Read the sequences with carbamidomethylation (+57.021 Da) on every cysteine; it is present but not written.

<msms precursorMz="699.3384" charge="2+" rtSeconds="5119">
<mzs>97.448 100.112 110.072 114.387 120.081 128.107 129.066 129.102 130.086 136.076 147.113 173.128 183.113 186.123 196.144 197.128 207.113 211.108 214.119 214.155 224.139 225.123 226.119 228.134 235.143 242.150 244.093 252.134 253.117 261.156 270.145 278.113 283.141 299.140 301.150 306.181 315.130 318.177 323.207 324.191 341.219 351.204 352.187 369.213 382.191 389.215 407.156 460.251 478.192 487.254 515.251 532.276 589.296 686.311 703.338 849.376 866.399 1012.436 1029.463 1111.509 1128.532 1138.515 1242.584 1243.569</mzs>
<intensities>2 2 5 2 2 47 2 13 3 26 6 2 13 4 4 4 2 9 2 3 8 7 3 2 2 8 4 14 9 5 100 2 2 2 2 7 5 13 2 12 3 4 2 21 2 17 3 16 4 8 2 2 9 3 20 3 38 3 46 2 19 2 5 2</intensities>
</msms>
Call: [Acetyl]-INVYYNEAAGNK
Posterior probability: 40%
Also possible: none
Peak identities: 270.145 = b2 | 128.107 = a1 | 1029.463 = y9 | 866.399 = y8 | 136.076 = Imm-Y | 369.213 = b3 | 703.338 = y7 | 1128.532 = y10 | 389.215 = y4 | 460.251 = y5 | 252.134 = b2-18 | 318.177 = y3 | 129.102 = y1-18 | 253.117 = b2-17 | 589.296 = y6 | 242.150 = a2 | 147.113 = y1 | 315.130 = int. NEA | 1242.584 = y11 | 261.156 = y2 | 244.093 = int. NE | 351.204 = b3-18 | 186.123 = int. NV-28 | 478.192 = int. YNEA | 130.086 = y1-17 | 341.219 = a3 | 407.156 = int. YNE | 849.376 = y8-17 | 1012.436 = y9-17 | 686.311 = y7-17 | 129.066 = int. AG | 1111.509 = y10-17 | 352.187 = b3-17 | 278.113 = int. YN | 532.276 = b4 | 515.251 = b4-17 | 301.150 = y3-17 | 214.119 = int. NV

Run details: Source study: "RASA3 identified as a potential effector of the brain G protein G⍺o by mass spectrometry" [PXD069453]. In terms of species, the sample is from Mus musculus. The sample: material: whole brain lysate immunoprecipitate; treatment: anti-Gαo IP, GTPγS; dose: 100 µM nucleotide; extract: gel plug in-gel tryptic digest. Cleavage enzyme: trypsin. Recorded with HCD fragmentation (instrument: Q Exactive Plus).